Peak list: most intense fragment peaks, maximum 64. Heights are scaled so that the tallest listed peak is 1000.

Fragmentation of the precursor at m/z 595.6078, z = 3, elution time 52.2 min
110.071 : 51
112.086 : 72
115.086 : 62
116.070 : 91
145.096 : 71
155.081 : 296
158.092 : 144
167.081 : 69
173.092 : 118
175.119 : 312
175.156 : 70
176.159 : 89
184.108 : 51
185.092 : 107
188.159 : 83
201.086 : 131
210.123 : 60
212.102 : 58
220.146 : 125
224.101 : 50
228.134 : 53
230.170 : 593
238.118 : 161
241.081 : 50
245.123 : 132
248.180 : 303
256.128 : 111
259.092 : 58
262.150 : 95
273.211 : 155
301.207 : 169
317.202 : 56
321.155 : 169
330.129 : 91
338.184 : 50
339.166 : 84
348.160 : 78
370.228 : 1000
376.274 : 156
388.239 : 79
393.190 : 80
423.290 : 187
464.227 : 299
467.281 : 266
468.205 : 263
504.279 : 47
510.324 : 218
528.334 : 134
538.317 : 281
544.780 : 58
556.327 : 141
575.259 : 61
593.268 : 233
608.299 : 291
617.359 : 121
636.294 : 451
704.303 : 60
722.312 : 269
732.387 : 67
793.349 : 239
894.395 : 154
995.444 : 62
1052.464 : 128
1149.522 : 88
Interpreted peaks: 112.09 -> immonium R-NH3 | 145.10 -> internal TA-CO | 155.08 -> internal PG | 158.09 -> y1-NH3 | 173.09 -> internal TA | 175.12 -> y1 | 201.09 -> internal AE | 224.10 -> y4-NH3²⁺ | 230.17 -> intact tag | 238.12 -> internal PGT-H2O | 241.08 -> internal EE-H2O | 245.12 -> y2-NH3 | 256.13 -> internal PGT | 259.09 -> internal EE | 262.15 -> y2 | 273.21 -> a1 | 301.21 -> b1 | 330.13 -> internal AEE | 370.23 -> b2-H3PO4 | 393.19 -> y3 | 464.23 -> y4 | 467.28 -> b3-H3PO4 | 468.21 -> b2 | 538.32 -> b4-H3PO4 | 575.26 -> y11²⁺ | 593.27 -> y5 | 608.30 -> a4 | 636.29 -> b4 | 704.30 -> y6-H2O | 722.31 -> y6 | 793.35 -> y7 | 894.40 -> y8 | 995.44 -> y9 | 1052.46 -> y10 | 1149.52 -> y11
Peptide call: [TMT6plex]-AS[Phospho]PAPGTTAEEAMSR
Posterior probability: 99%
Molecular formula: C67[13C]4H119N19[15N]O29PS | Explained intensity: 71% | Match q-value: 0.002 | Protein's organism: Homo sapiens | Observed mass: 1783.802 Da | Termini: one end was not made by the enzyme | Order not shown by the fragments: P3-A4

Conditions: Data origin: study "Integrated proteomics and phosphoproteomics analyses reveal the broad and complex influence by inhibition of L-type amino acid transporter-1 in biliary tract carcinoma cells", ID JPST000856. Sample origin: Homo sapiens. Conditions of this sample: strain: KKU-213; material: biliary tract cancer cells; extract: IMAC phosphopeptide enrichment. Digest: trypsin. Spectrometer: Q Exactive.